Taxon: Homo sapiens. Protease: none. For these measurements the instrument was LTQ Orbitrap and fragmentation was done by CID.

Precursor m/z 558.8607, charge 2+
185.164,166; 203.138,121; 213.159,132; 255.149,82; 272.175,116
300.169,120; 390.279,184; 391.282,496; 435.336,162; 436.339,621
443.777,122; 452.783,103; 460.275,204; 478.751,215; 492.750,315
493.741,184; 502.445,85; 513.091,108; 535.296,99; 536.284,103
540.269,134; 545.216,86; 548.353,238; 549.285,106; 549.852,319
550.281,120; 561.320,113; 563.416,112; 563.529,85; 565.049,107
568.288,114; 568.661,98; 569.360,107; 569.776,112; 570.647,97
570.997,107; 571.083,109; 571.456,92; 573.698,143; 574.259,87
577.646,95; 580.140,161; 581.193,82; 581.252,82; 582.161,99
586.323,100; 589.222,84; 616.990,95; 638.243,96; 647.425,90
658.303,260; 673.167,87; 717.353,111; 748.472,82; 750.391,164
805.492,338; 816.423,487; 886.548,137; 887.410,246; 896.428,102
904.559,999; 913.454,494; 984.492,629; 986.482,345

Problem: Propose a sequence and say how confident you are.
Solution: IVVGTVFIIR - near certain, 99%

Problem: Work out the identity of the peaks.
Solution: {"185.164": "a2+", "213.159": "b2+", "443.777": "y8-H2O++", "452.783": "y8++", "548.353": "y4+", "549.852": "precursor-H2O++", "569.360": "b6+", "647.425": "y5+", "748.472": "y6+", "805.492": "y7+", "886.548": "y8-H2O+", "904.559": "y8+"}
Another precursor seems to contribute: GEGDSVITQVL (2+), giving y4+ 460.275, b6+ 545.216, b7+ 658.303, b9+ 887.410, b10+ 986.482